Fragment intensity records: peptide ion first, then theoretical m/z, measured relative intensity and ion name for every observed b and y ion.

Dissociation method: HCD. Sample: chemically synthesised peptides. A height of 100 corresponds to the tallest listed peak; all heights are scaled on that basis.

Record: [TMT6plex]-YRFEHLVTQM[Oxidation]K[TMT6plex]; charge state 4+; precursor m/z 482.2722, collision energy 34
• 262.159 → 3 (y2^2)
• 321.506 → 4 (b5^3)
• 326.189 → 2 (y3^2)
• 359.201 → 6 (b6^3)
• 376.276 → 48 (y1)
• 376.712 → 4 (y4^2)
• 392.224 → 3 (b7^3)
• 413.226 → 11 (b4^2)
• 425.906 → 6 (b8^3)
• 426.247 → 4 (y5^2)
• 468.593 → 2 (b9^3)
• 481.756 → 100 (b5^2)
• 482.789 → 23 (y6^2)
• 523.311 → 27 (y2)
• 538.298 → 93 (b6^2)
• 587.832 → 46 (b7^2)
• 638.356 → 13 (b8^2)
• 651.370 → 5 (y3)
• 702.385 → 6 (b9^2)
• 752.417 → 2 (y4)
• 825.446 → 2 (b4)
• 962.505 → 4 (b5)

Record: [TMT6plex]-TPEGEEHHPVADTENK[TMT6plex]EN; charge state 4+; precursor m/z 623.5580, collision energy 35
• 133.061 → 32 (y1)
• 262.103 → 12 (y2)
• 331.218 → 28 (b1)
• 471.904 → 10 (b11^3)
• 505.243 → 44 (b7^2)
• 510.246 → 41 (b12^3)
• 543.928 → 11 (b13^3)
• 557.313 → 8 (b3)
• 573.773 → 100 (b8^2)
• 619.361 → 21 (y3)
• 622.299 → 11 (b9^2)
• 624.817 → 29 (y9^2)
• 671.833 → 53 (b10^2)
• 707.352 → 16 (b11^2)
• 733.404 → 45 (y4)
• 743.377 → 16 (b5)
• 744.043 → 41 (b16^3)
• 764.865 → 65 (b12^2)
• 787.057 → 15 (b17^3)
• 815.389 → 20 (b13^2)
• 872.420 → 33 (b6)
• 879.910 → 13 (b14^2)
• 1009.479 → 46 (b7)
• 1146.538 → 12 (b8)

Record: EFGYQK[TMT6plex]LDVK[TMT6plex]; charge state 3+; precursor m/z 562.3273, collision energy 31
• 277.118 → 8 (b2)
• 334.140 → 7 (b3)
• 376.276 → 93 (y1)
• 475.344 → 78 (y2)
• 491.763 → 4 (b6^2)
• 530.860 → 73 (y5^2)
• 548.305 → 17 (b7^2)
• 590.371 → 77 (y3)
• 594.889 → 72 (y6^2)
• 676.421 → 17 (y7^2)
• 703.455 → 44 (y4)
• 704.932 → 100 (y8^2)

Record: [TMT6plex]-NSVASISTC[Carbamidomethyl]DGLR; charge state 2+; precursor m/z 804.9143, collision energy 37
• 175.119 → 46 (y1)
• 344.213 → 22 (b1)
• 345.224 → 100 (y3)
• 431.245 → 28 (b2)
• 460.251 → 4 (y4)
• 530.314 → 23 (b3)
• 601.351 → 23 (b4)
• 688.383 → 28 (b5)
• 801.467 → 13 (b6)
• 808.362 → 9 (y7)
• 888.499 → 7 (b7)
• 921.446 → 5 (y8)
• 989.547 → 4 (b8)
• 1008.478 → 11 (y9)
• 1079.515 → 21 (y10)
• 1178.583 → 8 (y11)
• 1264.604 → 16 (b10)
• 1265.615 → 19 (y12)
• 1321.625 → 4 (b11)
• 1434.710 → 11 (b12)

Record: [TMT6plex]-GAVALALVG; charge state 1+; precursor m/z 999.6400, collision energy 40
• 175.108 → 1 (y2)
• 287.192 → 7 (b1)
• 358.229 → 35 (b2)
• 457.297 → 58 (b3)
• 528.334 → 100 (b4)
• 641.418 → 85 (b5)
• 712.456 → 96 (b6)
• 825.540 → 37 (b7)
• 924.608 → 7 (b8)

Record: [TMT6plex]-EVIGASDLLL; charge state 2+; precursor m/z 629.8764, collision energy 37
• 132.102 → 4 (y1)
• 245.186 → 12 (y2)
• 359.213 → 7 (b1)
• 458.281 → 17 (b2)
• 571.365 → 23 (b3)
• 628.387 → 29 (b4)
• 699.424 → 16 (b5)
• 786.456 → 4 (b6)
• 901.483 → 100 (b7)
• 1014.567 → 16 (b8)

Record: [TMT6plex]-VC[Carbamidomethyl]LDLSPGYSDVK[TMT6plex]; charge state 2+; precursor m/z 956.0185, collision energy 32
• 329.239 → 38 (b1)
• 376.276 → 43 (y1)
• 475.344 → 91 (y2)
• 489.269 → 25 (b2)
• 497.774 → 2 (y7^2)
• 590.371 → 9 (y3)
• 602.353 → 17 (b3)
• 677.403 → 16 (y4)
• 717.380 → 100 (b4)
• 830.464 → 42 (b5)
• 840.466 → 6 (y5)
• 897.488 → 9 (y6)
• 917.496 → 79 (b6)
• 994.541 → 95 (y7)
• 1014.549 → 1 (b7)
• 1071.571 → 6 (b8)
• 1081.573 → 37 (y8)
• 1194.657 → 38 (y9)
• 1234.634 → 8 (b9)
• 1309.684 → 16 (y10)
• 1321.666 → 3 (b10)
• 1422.768 → 8 (y11)
• 1436.693 → 37 (b11)
• 1535.761 → 9 (b12)
• 1582.798 → 19 (y12)

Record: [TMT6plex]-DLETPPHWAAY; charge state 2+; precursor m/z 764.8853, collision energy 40
• 182.081 → 4 (y1)
• 253.118 → 3 (y2)
• 324.150 → 3 (y5^2)
• 345.197 → 16 (b1)
• 421.203 → 1 (y7^2)
• 458.281 → 10 (b2)
• 510.272 → 25 (b7^2)
• 587.324 → 36 (b3)
• 603.311 → 5 (b8^2)
• 638.830 → 7 (b9^2)
• 647.294 → 1 (y5)
• 674.348 → 1 (b10^2)
• 688.371 → 100 (b4)
• 785.424 → 3 (b5)
• 841.399 → 2 (y7)
• 882.477 → 1 (b6)
• 1019.536 → 4 (b7)